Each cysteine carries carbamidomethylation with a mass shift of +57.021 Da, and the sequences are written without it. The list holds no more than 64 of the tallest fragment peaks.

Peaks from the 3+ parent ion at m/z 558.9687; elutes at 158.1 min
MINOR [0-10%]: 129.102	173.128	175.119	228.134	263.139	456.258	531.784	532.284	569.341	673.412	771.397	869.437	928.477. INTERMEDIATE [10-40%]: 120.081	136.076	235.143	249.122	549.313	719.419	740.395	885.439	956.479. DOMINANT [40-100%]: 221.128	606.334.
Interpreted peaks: {"120.08": "immonium F", "175.12": "y1", "228.13": "LGG internal", "456.26": "b4", "532.28": "y5-NH3", "549.31": "y5", "569.34": "b5", "606.33": "y6", "719.42": "y7", "771.40": "b7", "885.44": "b9", "928.48": "a10", "956.48": "b10"}
Match: GRIEISN[+0.9840]GGALGGGLFR (confident)
Modifications: deamidation on N7
Formula: C72H119N23O23
Error: -0.4 ppm
Matched intensity: 65%
Bonds covered: 8 of 16
Order not fixed by the main ion series: G1-E4, S6-N7, G13-F16

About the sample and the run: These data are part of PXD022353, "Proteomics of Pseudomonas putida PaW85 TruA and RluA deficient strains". The sample was prepared from Pseudomonas putida KT2440. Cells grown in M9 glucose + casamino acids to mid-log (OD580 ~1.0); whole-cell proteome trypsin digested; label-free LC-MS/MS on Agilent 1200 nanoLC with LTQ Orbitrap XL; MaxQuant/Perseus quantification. Conditions of this sample: strain: PaW85 (KT2440 isogenic); material: whole cells; genotype: wild type; medium: M9 glucose + casamino acids; time: mid-log phase. Peptides were produced with trypsin as the protease. Acquisition was done on LTQ Orbitrap XL.